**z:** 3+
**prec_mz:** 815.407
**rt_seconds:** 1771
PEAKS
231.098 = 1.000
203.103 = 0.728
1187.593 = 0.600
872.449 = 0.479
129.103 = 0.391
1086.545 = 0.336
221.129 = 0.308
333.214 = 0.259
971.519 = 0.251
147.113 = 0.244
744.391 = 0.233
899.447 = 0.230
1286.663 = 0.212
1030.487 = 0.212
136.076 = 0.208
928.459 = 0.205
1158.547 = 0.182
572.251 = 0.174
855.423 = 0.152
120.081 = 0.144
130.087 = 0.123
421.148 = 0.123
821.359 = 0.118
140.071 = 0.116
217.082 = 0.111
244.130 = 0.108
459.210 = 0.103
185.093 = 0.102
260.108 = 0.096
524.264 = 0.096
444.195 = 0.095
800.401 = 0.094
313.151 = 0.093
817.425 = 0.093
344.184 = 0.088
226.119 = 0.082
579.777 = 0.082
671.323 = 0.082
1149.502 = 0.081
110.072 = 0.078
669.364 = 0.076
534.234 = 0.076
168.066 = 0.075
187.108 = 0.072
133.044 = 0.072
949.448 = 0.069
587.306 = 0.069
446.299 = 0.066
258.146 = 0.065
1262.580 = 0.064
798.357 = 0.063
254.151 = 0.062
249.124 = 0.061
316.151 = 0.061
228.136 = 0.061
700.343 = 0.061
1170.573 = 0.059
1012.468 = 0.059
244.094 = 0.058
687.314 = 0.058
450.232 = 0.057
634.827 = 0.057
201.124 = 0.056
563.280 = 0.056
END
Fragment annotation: y1+ +K (147.113), y3+ +SV (333.214), y4+ +I (446.299), y7+ +D[-18.0106]NS (744.391), y8+ +Q (872.449), y9+ +V (971.519), y10+ +D (1086.545), y11+ +T (1187.593), y12+ +V (1286.663), b2+ +TE (231.098), b3+ +I (344.184), b4+ +D (459.210), b5+ +K (587.306), b8+ +PSQ (899.447), b8++ (450.232), b9+ +M (1030.487), b10+ +Q (1158.547), b10++ (579.777), y1-H2O+ (129.103), y1-NH3+ (130.087), y8-NH3+ (855.423), y11-NH3+ (1170.573), y12-H2O++ (634.827), b12-NH3++ (671.323), a2+ (203.103), internal-PS (185.093), internal-SV (187.108), internal-VT (201.124), internal-TD (217.082), internal-QV (228.136), internal-DK (244.130), internal-QM (260.108), internal-PSQ (313.151), internal-VTD (316.151), internal-PSQM (444.195), internal-PSQMQ (572.251)
Top candidate: TEIDKPSQMQVTDVQD[-18.0106]NSISVK (0.70); or TEIDKPSQMQVTDVQDNS[-18.0106]ISVK (0.15)
From protein: Fibronectin (FN1, P02751) | Protein positions: 1631-1652

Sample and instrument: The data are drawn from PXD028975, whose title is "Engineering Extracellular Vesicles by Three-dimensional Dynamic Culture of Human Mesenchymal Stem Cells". The sample material stems from Homo sapiens. The sample: strain: primary bone marrow mesenchymal stem cells; material: extracellular vesicles from conditioned medium; treatment: 3D dynamic aggregate culture; medium: alpha-MEM with 10% EV-depleted fetal bovine serum; extract: PEG precipitation, S-trap digest, high pH reversed-phase fractionation. Proteins were cut into peptides with trypsin. Source instrument: Q Exactive HF.